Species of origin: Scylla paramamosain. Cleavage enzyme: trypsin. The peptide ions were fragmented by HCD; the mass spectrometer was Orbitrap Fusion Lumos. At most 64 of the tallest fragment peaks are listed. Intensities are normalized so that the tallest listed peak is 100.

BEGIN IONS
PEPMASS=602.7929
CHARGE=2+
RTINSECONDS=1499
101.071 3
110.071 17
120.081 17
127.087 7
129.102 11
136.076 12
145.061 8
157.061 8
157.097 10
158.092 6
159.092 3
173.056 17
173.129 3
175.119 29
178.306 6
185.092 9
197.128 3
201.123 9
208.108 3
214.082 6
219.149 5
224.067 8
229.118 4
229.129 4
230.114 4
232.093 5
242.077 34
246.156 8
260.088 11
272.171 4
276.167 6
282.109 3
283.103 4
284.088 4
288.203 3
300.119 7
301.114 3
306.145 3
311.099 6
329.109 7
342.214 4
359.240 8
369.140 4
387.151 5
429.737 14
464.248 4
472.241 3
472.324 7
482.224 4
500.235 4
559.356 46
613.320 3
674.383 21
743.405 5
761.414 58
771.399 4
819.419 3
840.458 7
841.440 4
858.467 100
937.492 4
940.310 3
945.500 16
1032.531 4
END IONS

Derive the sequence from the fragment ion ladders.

The precursor, m/z 602.7929 with charge state 2+, has neutral mass 1203.571 Da.

y series, reading in from the C-terminus, initial value water plus a proton (19.018):
y1 175.119: +156.101 = R
y2 246.156: +71.037 = A
y3 359.240: +113.084 = L/I
y4 472.324: +113.084 = L/I
y5 559.356: +87.032 = S
y6 674.383: +115.027 = D
y7 761.414: +87.031 = S
y8 858.467: +97.053 = P
y9 945.500: +87.033 = S
y10 1032.531: +87.031 = S
From the final y ion to the full peptide (MH+): 172.05 = possibly D + G (order not shown)

b series (read from the N-terminus; start 1.007, a proton):
b2 173.056: +172.049 = possibly D + G (order not shown)
b3 260.088: +87.032 = S

From these steps alone: {172.049}SSPSDSLLAR. Leu and Ile weigh the same, so both are written L.

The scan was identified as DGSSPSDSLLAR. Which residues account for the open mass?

The gap of 172.049 is DG, calculated 172.048.
The whole peptide comes to 1203.573 Da, against 1203.571 measured.

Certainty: secure
Assigned peaks:
mz,ion
858.467,y8+
761.414,y7+
559.356,y5+
242.077,b3-H2O+
175.119,y1+
674.383,y6+
173.056,b2+
945.500,y9+
429.737,y8++
260.088,b3+
157.097,internal SP-CO
201.123,internal SL
185.092,internal SP
359.240,y3+
145.061,a2+
246.156,y2+
329.109,b4-H2O+
300.119,internal PSD
840.458,y8-H2O+
472.324,y4+
158.092,y1-NH3+
743.405,y7-H2O+
387.151,internal SPSD
232.093,a3+
500.235,internal PSDSL
464.248,y9-H2O++
1032.531,y10+
229.129,y2-NH3+
342.214,y3-NH3+
841.440,y8-NH3+
282.109,internal PSD-H2O
173.129,internal SL-CO
613.320,internal PSDSLL